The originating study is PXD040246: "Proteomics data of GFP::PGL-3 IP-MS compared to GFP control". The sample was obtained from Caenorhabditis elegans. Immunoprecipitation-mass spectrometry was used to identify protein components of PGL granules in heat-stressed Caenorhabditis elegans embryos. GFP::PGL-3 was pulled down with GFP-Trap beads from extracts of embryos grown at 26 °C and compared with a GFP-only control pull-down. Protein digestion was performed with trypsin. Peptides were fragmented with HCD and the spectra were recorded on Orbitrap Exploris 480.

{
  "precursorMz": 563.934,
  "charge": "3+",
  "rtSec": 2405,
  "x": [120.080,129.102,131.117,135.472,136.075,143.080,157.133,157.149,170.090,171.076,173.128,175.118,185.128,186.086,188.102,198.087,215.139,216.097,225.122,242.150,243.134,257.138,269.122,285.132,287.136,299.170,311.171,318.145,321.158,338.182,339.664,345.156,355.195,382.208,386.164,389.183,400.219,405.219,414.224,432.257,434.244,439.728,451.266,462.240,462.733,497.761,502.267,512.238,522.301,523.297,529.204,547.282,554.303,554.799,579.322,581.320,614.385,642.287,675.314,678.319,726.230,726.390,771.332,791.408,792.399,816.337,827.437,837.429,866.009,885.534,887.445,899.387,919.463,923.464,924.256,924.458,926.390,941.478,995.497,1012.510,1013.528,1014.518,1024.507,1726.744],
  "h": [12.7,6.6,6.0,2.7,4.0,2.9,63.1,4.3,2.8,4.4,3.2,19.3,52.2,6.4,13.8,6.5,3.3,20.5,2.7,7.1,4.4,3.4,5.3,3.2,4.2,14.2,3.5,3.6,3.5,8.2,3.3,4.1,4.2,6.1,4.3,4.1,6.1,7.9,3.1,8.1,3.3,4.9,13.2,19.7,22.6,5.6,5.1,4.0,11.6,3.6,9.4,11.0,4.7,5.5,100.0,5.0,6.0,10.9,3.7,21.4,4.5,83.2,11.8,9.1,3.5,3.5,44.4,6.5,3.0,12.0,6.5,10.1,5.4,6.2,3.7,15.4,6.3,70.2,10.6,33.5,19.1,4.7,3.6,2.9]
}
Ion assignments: y1 175.118, y3 432.257, y4 547.282, y5 678.319, y5++ 339.664, y6 791.408, y7 919.463, b2 285.132, b4 529.204, b5 642.287, b6 771.332, b6++ 386.164, b7 899.387, y2-NH3 287.136, a2 257.138, imm F 120.080
Proposed peptide: HFDELEQIMDKER (confidence 90%)
PTMs: none
Formula: C72H112N20O25S
Calculated monoisotopic mass: 1688.7828 Da
Intensity explained: 15%
Bond coverage: 9 of 12
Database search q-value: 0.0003
Protein: SWI/SNF complex subunit SMARCC2 (swsn-1, H8ESF3)
Species: Caenorhabditis elegans
Residues whose order the peaks leave open: H1-F2, D3-E4, K11-E12